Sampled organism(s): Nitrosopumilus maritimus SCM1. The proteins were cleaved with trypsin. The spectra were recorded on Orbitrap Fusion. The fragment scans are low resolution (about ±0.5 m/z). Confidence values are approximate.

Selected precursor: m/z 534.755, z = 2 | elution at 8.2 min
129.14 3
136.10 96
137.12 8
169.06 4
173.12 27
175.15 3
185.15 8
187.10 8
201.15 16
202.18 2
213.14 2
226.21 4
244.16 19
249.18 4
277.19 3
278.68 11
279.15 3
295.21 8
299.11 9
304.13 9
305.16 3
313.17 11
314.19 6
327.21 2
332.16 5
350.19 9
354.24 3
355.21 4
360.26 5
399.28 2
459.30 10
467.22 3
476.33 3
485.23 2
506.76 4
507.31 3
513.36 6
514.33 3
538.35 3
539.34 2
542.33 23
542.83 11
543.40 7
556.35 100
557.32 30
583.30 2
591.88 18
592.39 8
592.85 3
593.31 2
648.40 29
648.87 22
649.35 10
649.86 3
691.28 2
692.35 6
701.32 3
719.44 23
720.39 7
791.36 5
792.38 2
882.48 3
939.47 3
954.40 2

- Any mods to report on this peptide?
  Modifications to report: none.

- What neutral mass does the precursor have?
  The expression (m/z − 1.00728) × 2 evaluates to 1067.495 Da.

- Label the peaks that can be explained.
  y2 +PK 244.16; y4 +SQ 459.30; y5 +P 556.35; y5^2+ 278.68; y6 +Y 719.44; y6^2+ 360.26; y7 +Y 882.48; y8 +G 939.47; b2 +EG 187.10; b3 +Y 350.19; b4 +Y 513.36; y1-18 129.14; y2-18 226.21; y3-18 354.24; y3-17 355.21; y5-18 538.35; y6-18 701.32; b2-18 169.06; b3-18 332.16; b5-18 592.39; a4 485.23; imm Y 136.10; b4 M+1 514.33; y5 M+1 557.32; y6 M+1 720.39

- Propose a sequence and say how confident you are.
  #1 EGYYPSQPK, probability 0.99

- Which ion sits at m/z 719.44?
  The annotation at m/z 719.44 is y6, which stands for the last 6 residues (YPSQPK), charge 1+.

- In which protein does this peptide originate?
  Glutamine synthetase (Nmar_1771, A9A3W7), residues 185 to 193.

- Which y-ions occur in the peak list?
  y2, y4, y5, y6, y7 and y8.

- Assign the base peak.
  The ion observed at m/z 556.35 is y5. It represents the last 5 residues (PSQPK), charge 1+.